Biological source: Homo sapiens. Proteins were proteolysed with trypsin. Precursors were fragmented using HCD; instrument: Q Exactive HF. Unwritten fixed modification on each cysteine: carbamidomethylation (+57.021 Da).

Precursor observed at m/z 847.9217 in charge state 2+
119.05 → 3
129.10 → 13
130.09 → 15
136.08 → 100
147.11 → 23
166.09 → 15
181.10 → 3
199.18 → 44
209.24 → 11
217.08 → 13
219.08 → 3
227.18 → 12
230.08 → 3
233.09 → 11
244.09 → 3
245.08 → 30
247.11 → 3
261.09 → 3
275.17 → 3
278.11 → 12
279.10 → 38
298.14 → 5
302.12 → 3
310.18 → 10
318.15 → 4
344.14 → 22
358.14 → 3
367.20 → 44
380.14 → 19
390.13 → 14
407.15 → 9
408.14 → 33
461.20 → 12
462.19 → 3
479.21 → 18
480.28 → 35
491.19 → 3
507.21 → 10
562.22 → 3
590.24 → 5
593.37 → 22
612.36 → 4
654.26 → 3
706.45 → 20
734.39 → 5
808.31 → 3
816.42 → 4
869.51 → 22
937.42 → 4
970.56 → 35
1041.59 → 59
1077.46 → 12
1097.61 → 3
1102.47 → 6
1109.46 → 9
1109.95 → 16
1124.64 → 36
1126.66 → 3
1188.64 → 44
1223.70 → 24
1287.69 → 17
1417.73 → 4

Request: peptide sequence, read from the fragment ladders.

A precursor at m/z 847.9217 with charge 2+ means a neutral mass of 1693.829 Da.

From a start of water plus a proton (19.018), the y ions read from the C-terminal end:
y1 147.11: +128.09 = K
y2 310.18: +163.07 = Y
y3 367.20: +57.02 = G
y4 480.28: +113.08 = L/I
y5 593.37: +113.09 = L/I
y6 706.45: +113.08 = L/I
y7 869.51: +163.06 = Y
y8 970.56: +101.05 = T
y9 1041.59: +71.03 = A
y10 1188.64: +147.05 = M(+15.99)
y11 1287.69: +99.05 = V
Last y ion to whole peptide (MH+): 407.15 = a gap that this step does not resolve

b ions read from the N-terminal end; the starting point is a proton (1.007):
b2 279.10: +278.09 = perhaps D + Y, or F + M, or M + M(+15.99) (order unknown)
b3 408.14: +129.04 = E
b4 507.21: +99.07 = V
b 1102.47: +595.26 = a gap that this step does not resolve

Sequence with mass gaps: <gap 278.09>EVM[Oxidation]ATYLLLGYK. Leu and Ile weigh the same, so both are written L.

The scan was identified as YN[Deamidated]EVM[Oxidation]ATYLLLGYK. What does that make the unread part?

Gap 278.09 -> YN[Deamidated] (278.090)
The whole peptide comes to 1693.827 Da, against 1693.829 measured.

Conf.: probable
Peak assignments:
- y1-H2O, 129.10
- y1-NH3, 130.09
- Imm-Y, 136.08
- y1, 147.11
- LL-CO internal, 199.18
- N[Deamidated]E-CO internal, 217.08
- M[Oxidation]A internal, 219.08
- LL internal, 227.18
- N[Deamidated]E internal, 245.08
- VM[Oxidation] internal, 247.11
- b2-H2O, 261.09
- b2, 279.10
- y2, 310.18
- VM[Oxidation]A internal, 318.15
- N[Deamidated]EV internal, 344.14
- y3, 367.20
- a3, 380.14
- b3-H2O, 390.13
- b3, 408.14
- a4, 479.21
- y4, 480.28
- b4, 507.21
- b5-CH4SO, 590.24
- y5, 593.37
- y6, 706.45
- b7-H2O, 808.31
- y7, 869.51
- y8, 970.56
- y9, 1041.59
- b9, 1102.47
- y10, 1188.64
- y11-CH4SO, 1223.70
- y11, 1287.69